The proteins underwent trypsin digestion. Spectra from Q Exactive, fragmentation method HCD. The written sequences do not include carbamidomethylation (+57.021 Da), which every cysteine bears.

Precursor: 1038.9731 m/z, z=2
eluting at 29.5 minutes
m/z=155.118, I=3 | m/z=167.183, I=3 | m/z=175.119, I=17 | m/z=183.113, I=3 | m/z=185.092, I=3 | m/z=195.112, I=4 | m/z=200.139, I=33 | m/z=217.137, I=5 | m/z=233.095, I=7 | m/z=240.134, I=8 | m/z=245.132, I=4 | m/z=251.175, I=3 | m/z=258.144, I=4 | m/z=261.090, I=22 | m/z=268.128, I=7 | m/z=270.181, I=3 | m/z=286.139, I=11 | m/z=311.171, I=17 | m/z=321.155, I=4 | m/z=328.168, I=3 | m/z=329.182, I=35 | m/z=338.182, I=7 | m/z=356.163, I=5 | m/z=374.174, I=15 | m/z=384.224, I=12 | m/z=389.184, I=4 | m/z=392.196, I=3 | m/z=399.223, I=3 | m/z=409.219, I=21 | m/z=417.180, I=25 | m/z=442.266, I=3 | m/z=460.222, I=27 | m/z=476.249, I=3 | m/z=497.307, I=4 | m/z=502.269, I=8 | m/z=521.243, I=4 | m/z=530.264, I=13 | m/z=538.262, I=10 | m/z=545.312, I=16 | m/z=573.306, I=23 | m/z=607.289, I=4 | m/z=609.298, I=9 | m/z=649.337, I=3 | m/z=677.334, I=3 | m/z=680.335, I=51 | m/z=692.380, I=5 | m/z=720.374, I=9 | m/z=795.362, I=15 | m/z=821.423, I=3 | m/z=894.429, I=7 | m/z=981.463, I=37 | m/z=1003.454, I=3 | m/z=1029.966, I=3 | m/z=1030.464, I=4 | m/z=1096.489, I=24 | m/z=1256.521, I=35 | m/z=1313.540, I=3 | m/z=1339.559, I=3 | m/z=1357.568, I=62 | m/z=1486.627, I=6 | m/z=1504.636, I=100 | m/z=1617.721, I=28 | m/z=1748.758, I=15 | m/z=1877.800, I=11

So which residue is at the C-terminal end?
Arginine (R)

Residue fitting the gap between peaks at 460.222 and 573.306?
The two peaks differ by 113.084; this matches leucine or isoleucine (L/I), residue mass 113.084.

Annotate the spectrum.
175.12 (y1+ +R), 338.18 (y2+ +Y), 409.22 (y3+ +A), 538.26 (y4+ +E), 609.30 (y5+ +A), 680.34 (y6+ +A), 795.36 (y7+ +D), 894.43 (y8+ +V), 1256.52 (y11+ +CDS), 1357.57 (y12+ +T), 1504.64 (y13+ +F), 1617.72 (y14+ +I), 1748.76 (y15+ +M), 1877.80 (y16+ +E), 1003.45 (y17++ +K), 200.14 (b2+ +AK), 329.18 (b3+ +E), 460.22 (b4+ +M), 573.31 (b5+ +I), 720.37 (b6+ +F), 821.42 (b7+ +T), 1096.49 (b9+ +CD), 321.16 (y2-NH3+), 392.20 (y3-NH3+), 1339.56 (y12-H2O+), 1486.63 (y13-H2O+), 183.11 (b2-NH3+), 311.17 (b3-H2O+), 545.31 (a5+), 692.38 (a6+), 1029.97 (precursor-H2O++), 1030.46 (precursor-NH3++), 217.14 (internal MI-CO), 233.10 (internal EM-CO), 240.13 (internal KE-H2O), 245.13 (internal MI), 258.14 (internal KE), 261.09 (internal EM), 286.14 (internal VDA), 356.16 (internal EMI-H2O), 374.17 (internal EMI), 389.18 (internal KEM), 502.27 (internal KEMI), 521.24 (internal EMIF)

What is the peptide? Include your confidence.
AKEMIFTCDSVDAAEAYR
Posterior probability: 0.99

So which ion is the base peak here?
That peak, m/z 1504.636, is y13+: the last 13 residues (FTCDSVDAAEAYR), charge 1+.

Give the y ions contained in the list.
y1, y2, y3, y4, y5, y6, y7, y8, y11, y12, y13, y14, y15, y16 and y17.

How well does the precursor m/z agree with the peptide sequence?
The m/z calculates to 1038.9719, so the error is +1.2 ppm.